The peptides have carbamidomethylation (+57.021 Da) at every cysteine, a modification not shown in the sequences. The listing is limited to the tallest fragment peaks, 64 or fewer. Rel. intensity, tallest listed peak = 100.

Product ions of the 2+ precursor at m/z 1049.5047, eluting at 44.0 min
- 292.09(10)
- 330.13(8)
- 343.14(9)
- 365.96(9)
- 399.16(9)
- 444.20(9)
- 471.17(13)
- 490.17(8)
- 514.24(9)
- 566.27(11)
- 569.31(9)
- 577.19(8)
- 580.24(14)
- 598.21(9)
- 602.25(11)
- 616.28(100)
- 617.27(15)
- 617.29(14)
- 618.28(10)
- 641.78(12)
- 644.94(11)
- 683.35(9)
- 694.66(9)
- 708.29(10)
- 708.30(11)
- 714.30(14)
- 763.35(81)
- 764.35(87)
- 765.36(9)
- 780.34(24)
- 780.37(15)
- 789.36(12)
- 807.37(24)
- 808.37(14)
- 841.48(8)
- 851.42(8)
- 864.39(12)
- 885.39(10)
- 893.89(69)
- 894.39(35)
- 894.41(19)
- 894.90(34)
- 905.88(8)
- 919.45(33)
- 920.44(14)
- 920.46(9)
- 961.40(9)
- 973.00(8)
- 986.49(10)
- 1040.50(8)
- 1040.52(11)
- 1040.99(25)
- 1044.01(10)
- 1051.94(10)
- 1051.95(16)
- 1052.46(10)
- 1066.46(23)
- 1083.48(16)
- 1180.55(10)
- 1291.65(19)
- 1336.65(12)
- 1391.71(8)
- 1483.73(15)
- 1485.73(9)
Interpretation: TDLSYQVGDSLGVFPENTR
Est. probability: 99%
Mods: none; Chemical formula: C91H140N24O33; Calculated monoisotopic mass: 2097.0015 Da; Precursor error: -3.2 ppm; Share of listed intensity explained: 37%; Cleavages seen: 10 of 18; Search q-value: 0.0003; Protein match: Pyruvate dehydrogenase [NADP(+)], mitochondrial (PNO, Q94IN5); Location: 1454-1472; Measured neutral mass: 2096.995 Da; Order not shown by the fragments: T1-L3, D9-S10, G12-V13, P15-R19
Assignments:
- 292.09(10) "n/a"
- 330.13(8) "b3"
- 343.14(9) "n/a"
- 365.96(9) "n/a"
- 399.16(9) "b4-H2O"
- 444.20(9) "n/a"
- 471.17(13) "n/a"
- 490.17(8) "n/a"
- 514.24(9) "n/a"
- 566.27(11) "n/a"
- 569.31(9) "n/a"
- 577.19(8) "n/a"
- 580.24(14) "b5"
- 598.21(9) "n/a"
- 602.25(11) "n/a"
- 616.28(100) "y5"
- 617.27(15) "y5 M+1"
- 617.29(14) "n/a"
- 618.28(10) "n/a"
- 641.78(12) "n/a"
- 644.94(11) "n/a"
- 683.35(9) "n/a"
- 694.66(9) "n/a"
- 708.29(10) "n/a"
- 708.30(11) "b6"
- 714.30(14) "n/a"
- 763.35(81) "y6"
- 764.35(87) "n/a"
- 765.36(9) "n/a"
- 780.34(24) "n/a"
- 780.37(15) "n/a"
- 789.36(12) "b7-H2O"
- 807.37(24) "b7"
- 808.37(14) "b7 M+1"
- 841.48(8) "y15++"
- 851.42(8) "n/a"
- 864.39(12) "b8"
- 885.39(10) "n/a"
- 893.89(69) "n/a"
- 894.39(35) "n/a"
- 894.41(19) "n/a"
- 894.90(34) "n/a"
- 905.88(8) "n/a"
- 919.45(33) "y8"
- 920.44(14) "y8 M+1"
- 920.46(9) "n/a"
- 961.40(9) "b9-H2O"
- 973.00(8) "n/a"
- 986.49(10) "n/a"
- 1040.50(8) "n/a"
- 1040.52(11) "precursor-H2O++"
- 1040.99(25) "n/a"
- 1044.01(10) "n/a"
- 1051.94(10) "n/a"
- 1051.95(16) "n/a"
- 1052.46(10) "n/a"
- 1066.46(23) "b10"
- 1083.48(16) "n/a"
- 1180.55(10) "n/a"
- 1291.65(19) "y12"
- 1336.65(12) "n/a"
- 1391.71(8) "n/a"
- 1483.73(15) "n/a"
- 1485.73(9) "n/a"

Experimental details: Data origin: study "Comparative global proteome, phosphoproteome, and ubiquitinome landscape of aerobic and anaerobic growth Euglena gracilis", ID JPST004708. Sample from Euglena gracilis. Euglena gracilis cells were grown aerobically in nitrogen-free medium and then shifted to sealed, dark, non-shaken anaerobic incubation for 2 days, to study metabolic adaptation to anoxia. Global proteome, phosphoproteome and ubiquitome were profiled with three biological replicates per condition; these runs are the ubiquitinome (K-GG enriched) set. The sample: strain: NIES-48; material: cells; treatment: anaerobic (sealed, dark, no shaking, 2 days); medium: nitrogen-free modified Cramer-Myers medium pH 3.5; extract: K-epsilon-GG ubiquitin remnant peptide enrichment; method: timsTOF HT, 60 min gradient, DDA. enzyme=trypsin. MS2 resolution: low (0.5 m/z tolerance).